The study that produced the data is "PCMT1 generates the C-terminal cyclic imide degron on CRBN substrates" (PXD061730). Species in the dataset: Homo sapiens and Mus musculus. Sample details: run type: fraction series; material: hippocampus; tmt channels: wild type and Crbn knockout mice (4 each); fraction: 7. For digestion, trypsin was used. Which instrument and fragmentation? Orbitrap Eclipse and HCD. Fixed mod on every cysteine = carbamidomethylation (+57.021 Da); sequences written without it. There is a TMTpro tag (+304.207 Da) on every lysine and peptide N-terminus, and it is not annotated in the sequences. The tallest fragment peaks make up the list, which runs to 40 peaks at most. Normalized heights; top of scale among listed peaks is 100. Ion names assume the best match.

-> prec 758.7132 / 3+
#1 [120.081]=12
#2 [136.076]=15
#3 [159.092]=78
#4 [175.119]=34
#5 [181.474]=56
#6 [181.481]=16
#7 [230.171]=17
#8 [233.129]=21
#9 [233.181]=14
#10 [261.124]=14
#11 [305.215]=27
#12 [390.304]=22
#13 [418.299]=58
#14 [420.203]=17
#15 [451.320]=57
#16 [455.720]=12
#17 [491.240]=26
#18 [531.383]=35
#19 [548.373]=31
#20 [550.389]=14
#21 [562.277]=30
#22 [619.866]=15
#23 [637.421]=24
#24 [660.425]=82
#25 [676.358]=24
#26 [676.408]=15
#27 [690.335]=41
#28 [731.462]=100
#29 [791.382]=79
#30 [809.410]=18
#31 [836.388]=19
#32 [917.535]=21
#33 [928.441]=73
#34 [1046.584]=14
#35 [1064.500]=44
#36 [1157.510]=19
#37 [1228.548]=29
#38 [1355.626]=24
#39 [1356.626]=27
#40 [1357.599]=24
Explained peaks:
731.462 b4
660.425 b3
791.382 y8
159.092 Imm-W
928.441 y9
418.299 b1
690.335 y7
531.383 b2
175.119 y1
562.277 y6
1228.548 y12
305.215 whole tag
491.240 y5
1357.599 y13
390.304 a1
917.535 b5
1157.510 y11
420.203 y4
1046.584 b6
455.720 y9-H2O^2
Putative IDs:
1. ILEAWEANDHTQAAGGMR: 99%
Calculated monoisotopic mass: 2273.1184 Da; Precursor mass error: -0.3 ppm; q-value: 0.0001; Neutral mass: 2273.118 Da
Probably mixed in: DAGQCIDPYITVSVK, 3+, precursor 758.75. Ions: y1 451.320, y2 550.389, y3 637.421, b4 676.358, b5 836.388, b7 1064.500